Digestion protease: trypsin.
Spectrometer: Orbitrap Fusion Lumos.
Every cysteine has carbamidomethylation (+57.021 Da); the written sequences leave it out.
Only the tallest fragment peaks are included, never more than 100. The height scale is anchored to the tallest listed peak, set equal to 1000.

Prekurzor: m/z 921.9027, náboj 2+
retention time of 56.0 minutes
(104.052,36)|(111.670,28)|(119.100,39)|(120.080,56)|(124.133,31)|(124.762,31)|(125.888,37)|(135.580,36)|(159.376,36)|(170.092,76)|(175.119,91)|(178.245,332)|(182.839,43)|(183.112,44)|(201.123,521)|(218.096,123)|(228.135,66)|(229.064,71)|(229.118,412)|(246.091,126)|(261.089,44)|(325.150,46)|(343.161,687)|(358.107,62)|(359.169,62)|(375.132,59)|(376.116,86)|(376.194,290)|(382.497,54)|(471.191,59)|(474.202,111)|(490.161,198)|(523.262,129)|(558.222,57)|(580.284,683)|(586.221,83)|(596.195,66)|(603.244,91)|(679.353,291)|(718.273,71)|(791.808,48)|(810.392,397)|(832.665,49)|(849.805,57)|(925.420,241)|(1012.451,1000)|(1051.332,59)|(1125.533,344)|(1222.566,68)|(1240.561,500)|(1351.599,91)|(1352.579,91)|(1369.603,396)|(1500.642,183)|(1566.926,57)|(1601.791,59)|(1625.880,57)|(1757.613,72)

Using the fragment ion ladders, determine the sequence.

The precursor's neutral mass is 1841.791 Da, given m/z 921.9027 and charge 2+.

y series read C-terminus first; origin at water plus a proton (19.018):
y1 175.119: +156.101 = R
y3 376.194: +201.075 = a mass that would fit N + S
y4 523.262: +147.068 = F
y5 580.284: +57.022 = G
y6 679.353: +99.069 = V
y7 810.392: +131.039 = M
y8 925.420: +115.028 = D
y9 1012.451: +87.031 = S
y10 1125.533: +113.082 = L/I
y11 1240.561: +115.028 = D
y12 1369.603: +129.042 = E
y13 1500.642: +131.039 = M
Delta (MH+ - last y): 342.16 = a stretch that the mass alone does not identify

Reading from the N-terminal end, the b series starts at a proton (1.007):
b2 229.118: +228.111 = a mass that would fit D + L/I, or E + V, or M + P
b3 343.161: +114.043 = N
b4 474.202: +131.041 = M
b5 603.244: +129.042 = E
b6 718.273: +115.029 = D

Putting the steps together: [228.111 Da]NMEDLSDMVGF[201.075 Da]R. This is not a full sequence. Leu and Ile weigh the same, so both are written L.

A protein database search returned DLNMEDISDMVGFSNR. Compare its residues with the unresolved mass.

228.111 = DL (calculated 228.111)
201.075 = SN (calculated 201.075)
Peptide mass: 1841.792 Da (calculated).

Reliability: 99%
Identified fragments: 104.05 = imm(M), 120.08 = imm(F), 175.12 = y(1), 201.12 = a(2), 218.10 = int NM-CO, 228.14 = int LN, 229.12 = b(2), 246.09 = int NM, 261.09 = int ME, 325.15 = b(3)-H2O, 343.16 = b(3), 358.11 = int MED-H2O, 359.17 = y(3)-NH3, 375.13 = int NME, 376.12 = int MED, 376.19 = y(3), 474.20 = b(4), 490.16 = int NMED, 523.26 = y(4), 580.28 = y(5), 586.22 = b(5)-NH3, 603.24 = b(5), 679.35 = y(6), 718.27 = b(6), 810.39 = y(7), 925.42 = y(8), 1012.45 = y(9), 1125.53 = y(10), 1240.56 = y(11), 1351.60 = y(12)-H2O, 1352.58 = y(12)-NH3, 1369.60 = y(12), 1500.64 = y(13)